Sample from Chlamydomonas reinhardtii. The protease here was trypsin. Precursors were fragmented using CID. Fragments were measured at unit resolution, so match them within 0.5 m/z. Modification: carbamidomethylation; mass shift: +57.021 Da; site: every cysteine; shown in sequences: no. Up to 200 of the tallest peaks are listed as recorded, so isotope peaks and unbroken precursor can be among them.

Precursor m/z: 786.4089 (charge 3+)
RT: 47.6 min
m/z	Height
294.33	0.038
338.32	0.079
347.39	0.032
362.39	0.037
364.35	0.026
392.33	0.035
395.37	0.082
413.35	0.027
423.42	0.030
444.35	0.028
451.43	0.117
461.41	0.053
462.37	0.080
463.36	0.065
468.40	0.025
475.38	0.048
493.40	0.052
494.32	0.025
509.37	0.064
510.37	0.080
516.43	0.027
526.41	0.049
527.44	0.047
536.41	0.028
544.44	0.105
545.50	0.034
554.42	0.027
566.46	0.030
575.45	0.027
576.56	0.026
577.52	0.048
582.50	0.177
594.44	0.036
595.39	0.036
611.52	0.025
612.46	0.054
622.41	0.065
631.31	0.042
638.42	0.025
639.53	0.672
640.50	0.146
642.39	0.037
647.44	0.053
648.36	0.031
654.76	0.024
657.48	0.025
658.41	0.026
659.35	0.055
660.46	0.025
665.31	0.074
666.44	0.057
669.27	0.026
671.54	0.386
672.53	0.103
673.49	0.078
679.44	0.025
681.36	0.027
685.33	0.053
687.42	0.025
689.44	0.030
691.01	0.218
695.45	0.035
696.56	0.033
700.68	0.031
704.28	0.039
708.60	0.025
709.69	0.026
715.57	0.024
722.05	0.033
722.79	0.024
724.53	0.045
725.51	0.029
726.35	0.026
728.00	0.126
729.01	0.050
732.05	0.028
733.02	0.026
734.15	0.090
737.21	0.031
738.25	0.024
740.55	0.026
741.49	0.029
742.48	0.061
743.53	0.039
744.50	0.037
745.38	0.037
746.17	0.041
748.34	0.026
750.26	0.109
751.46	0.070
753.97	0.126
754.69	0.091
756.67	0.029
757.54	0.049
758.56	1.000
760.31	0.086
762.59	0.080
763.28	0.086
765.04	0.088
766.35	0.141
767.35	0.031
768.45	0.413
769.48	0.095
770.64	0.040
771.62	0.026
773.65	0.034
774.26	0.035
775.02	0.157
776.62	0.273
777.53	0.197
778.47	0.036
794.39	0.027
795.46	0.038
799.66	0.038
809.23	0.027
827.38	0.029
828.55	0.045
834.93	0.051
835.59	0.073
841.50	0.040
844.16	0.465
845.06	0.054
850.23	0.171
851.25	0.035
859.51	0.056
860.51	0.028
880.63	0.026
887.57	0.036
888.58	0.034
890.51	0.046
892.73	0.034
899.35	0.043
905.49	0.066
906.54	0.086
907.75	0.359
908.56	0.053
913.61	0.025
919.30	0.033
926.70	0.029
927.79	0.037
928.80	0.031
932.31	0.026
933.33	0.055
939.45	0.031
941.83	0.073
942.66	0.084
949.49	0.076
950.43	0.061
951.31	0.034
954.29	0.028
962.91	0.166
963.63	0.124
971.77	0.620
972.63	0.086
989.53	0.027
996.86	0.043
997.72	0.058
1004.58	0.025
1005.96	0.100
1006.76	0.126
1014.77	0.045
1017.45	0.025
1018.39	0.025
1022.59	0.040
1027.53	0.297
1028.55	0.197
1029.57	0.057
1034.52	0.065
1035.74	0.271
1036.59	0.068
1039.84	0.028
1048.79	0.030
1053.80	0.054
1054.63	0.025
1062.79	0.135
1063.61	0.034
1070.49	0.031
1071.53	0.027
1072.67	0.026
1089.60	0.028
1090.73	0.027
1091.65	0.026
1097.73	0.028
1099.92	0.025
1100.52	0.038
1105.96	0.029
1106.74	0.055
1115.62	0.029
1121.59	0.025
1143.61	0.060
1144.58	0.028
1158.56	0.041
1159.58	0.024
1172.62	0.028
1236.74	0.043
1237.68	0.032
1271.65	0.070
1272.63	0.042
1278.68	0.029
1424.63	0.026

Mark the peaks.
y4 475.38; y6 +PV 671.54; y8 +RD 942.66; y9 +F 1089.60; y10 +F 1236.74; y12^2 +YV 750.26; y14^2 +TV 850.23; y15^2 +D 907.75; y16^2 +Q 971.77; y17^2 +K 1035.74; y17^3 691.01; b5 544.44; b7 +DT 760.31; b8 +V 859.51; b10 +YV 1121.59; b14^2 844.16; b17^2 +PVQ 1005.96; b18^2 +I 1062.79; y7-H2O 768.45; b5 M+1 545.50; y6 M+1 672.53; y7-H2O M+1 769.48; b8 M+1 860.51; y10 M+1 1237.68

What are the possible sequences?
1. ASEKQDTVYVFFRDPVQISK (almost certain, 99%)

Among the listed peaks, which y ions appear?
y4, y6, y8, y9, y10, y12, y14, y15, y16 and y17.

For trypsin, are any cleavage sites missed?
2 left uncut: after K4 and R13.

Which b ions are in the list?
b5, b7, b8, b10, b14, b17 and b18.